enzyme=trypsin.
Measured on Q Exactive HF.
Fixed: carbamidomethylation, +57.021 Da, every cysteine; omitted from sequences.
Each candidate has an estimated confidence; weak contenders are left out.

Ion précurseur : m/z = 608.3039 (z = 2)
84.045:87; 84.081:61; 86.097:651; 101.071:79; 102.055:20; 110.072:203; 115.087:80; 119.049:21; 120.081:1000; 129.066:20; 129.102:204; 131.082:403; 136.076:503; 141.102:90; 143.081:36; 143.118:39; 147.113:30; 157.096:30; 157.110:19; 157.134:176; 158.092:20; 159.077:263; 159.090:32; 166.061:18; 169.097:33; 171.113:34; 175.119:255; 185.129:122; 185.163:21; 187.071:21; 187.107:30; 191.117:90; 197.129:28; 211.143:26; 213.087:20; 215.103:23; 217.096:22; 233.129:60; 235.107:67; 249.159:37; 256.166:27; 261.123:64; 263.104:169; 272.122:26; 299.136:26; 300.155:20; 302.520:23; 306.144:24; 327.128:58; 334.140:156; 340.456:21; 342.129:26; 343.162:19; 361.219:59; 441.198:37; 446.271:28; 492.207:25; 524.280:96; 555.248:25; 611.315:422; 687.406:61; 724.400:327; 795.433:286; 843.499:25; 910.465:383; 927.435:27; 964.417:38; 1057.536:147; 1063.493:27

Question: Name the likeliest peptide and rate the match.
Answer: SAFDALSYSVR (near certain, 99%)

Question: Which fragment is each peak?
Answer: Imm-L/I = 86.10, Imm-F = 120.08, a2 = 131.08, Imm-Y = 136.08, y1-18 = 157.11, int AL-28 = 157.13, y1-17 = 158.09, b2 = 159.08, int SV-18 = 169.10, y1 = 175.12, int AL = 185.13, int DA = 187.07, int SV = 187.11, int FD-28 = 235.11, int FD = 263.10, int DAL = 300.16, b3 = 306.14, int AFD = 334.14, y3 = 361.22, b5 = 492.21, y4 = 524.28, y5 = 611.32, y6 = 724.40, y7 = 795.43, y8 = 910.47, y9 = 1057.54